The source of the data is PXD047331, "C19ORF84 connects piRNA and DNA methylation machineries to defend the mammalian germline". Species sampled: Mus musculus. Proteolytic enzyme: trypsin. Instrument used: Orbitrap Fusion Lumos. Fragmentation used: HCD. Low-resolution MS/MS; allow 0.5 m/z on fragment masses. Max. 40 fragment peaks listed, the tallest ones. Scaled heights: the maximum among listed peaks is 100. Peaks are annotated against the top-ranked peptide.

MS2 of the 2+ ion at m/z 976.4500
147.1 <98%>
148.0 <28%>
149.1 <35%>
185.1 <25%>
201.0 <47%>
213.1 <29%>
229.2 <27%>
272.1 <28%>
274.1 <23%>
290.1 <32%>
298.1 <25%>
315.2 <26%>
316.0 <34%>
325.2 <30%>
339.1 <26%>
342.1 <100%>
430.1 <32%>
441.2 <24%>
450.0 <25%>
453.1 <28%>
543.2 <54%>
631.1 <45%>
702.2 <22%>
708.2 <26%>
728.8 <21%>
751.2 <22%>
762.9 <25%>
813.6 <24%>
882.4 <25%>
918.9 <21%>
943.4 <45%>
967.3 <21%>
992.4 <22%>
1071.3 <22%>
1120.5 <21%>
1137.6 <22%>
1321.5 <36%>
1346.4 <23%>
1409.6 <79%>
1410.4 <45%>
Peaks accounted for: 342.1 is y2 | 631.1 is y4 | 702.2 is y5 | 943.4 is y7 | 1071.3 is y8 | 1409.6 is y11 | 229.2 is b2 | 316.0 is b3 | 543.2 is b5 | 1137.6 is b10 | 1321.5 is b12 | 453.1 is y3-H2O | 298.1 is b3-H2O | 751.2 is b7-NH3 | 992.4 is b9-NH3 | 1120.5 is b10-NH3 | 201.0 is a2 | 967.3 is prec-H2O++ | 1410.4 is y11 isotope
Suggested sequence: LDSLNPQLQQLAC[Carbamidomethyl]EC[Carbamidomethyl]Y
Reliability: confident
Close rivals: none
Mods: carbamidomethylation on C13 and carbamidomethylation on C15; Elemental formula: C82H130N22O29S2; Monoisotopic mass: 1950.8815 Da; Precursor error: +2.0 ppm; Share of listed intensity explained: 53%; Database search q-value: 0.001; Protein: Proline-, glutamic acid- and leucine-rich protein 1 (Pelp1, Q9DBD5); Position in protein: 225-240; Taxon: Mus musculus